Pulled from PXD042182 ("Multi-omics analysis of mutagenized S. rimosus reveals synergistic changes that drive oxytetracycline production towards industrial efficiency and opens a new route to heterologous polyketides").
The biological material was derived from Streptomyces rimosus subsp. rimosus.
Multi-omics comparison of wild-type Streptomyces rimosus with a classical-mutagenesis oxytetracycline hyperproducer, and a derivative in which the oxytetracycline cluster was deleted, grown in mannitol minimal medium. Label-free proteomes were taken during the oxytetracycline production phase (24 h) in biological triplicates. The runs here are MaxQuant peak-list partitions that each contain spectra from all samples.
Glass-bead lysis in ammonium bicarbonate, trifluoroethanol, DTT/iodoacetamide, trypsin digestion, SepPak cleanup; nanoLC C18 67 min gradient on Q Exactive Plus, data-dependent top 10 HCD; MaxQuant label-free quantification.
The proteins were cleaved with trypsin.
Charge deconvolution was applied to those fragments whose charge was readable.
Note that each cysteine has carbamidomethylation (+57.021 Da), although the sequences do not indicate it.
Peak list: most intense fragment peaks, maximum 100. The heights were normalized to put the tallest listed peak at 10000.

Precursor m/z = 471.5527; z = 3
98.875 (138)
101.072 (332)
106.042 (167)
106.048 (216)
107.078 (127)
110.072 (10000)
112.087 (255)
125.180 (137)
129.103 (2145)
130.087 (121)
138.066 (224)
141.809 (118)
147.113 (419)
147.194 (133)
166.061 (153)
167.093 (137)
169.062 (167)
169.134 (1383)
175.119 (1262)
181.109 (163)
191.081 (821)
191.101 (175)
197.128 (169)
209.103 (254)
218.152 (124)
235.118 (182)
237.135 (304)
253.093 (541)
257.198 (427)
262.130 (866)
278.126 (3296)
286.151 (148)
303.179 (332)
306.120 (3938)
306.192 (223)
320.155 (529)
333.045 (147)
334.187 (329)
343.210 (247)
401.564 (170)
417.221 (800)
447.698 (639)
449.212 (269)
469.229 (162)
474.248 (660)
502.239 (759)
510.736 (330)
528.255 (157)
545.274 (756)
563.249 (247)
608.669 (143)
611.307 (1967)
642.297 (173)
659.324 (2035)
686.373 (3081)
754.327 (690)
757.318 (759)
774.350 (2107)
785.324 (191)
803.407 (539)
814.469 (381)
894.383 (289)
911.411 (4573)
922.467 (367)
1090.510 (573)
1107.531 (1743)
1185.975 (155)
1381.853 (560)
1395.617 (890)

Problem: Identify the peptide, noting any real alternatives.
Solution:
1) (-17.03)-QGHPVHDNQNQR [0.99]

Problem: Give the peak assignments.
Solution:
ion	m/z
imm. H	110.072
y7	911.411
b3	306.120
a3	278.126
y6	774.350
y5	659.324
y9	1107.531
internal PV-CO	169.134
y1	175.119
y3	417.221
b5	502.239
y6-NH3	757.318
y4	545.274
b7	754.327
a5	474.248
y7-NH3++	447.698
y9-NH3	1090.510
internal HD	253.093
b6++	320.155
imm. Q	101.072
y2	303.179
internal HPV	334.187
internal VH	237.135
y7-NH3	894.383
internal PVHD	449.212
imm. R-NH3	112.087
internal HP	235.118
y5-NH3	642.297
internal PV	197.128
b2	169.062
y4-NH3	528.255
y2-NH3	286.151

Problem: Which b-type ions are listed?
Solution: b2, b3, b5, b6 and b7.

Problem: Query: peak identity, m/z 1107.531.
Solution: The peak at m/z 1107.531 comes from y9, that is, the last 9 residues (PVHDNQNQR), charge 1+.

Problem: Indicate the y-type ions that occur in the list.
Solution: y1, y2, y3, y4, y5, y6, y7 and y9.

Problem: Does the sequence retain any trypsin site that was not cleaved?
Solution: Missed cleavages: none.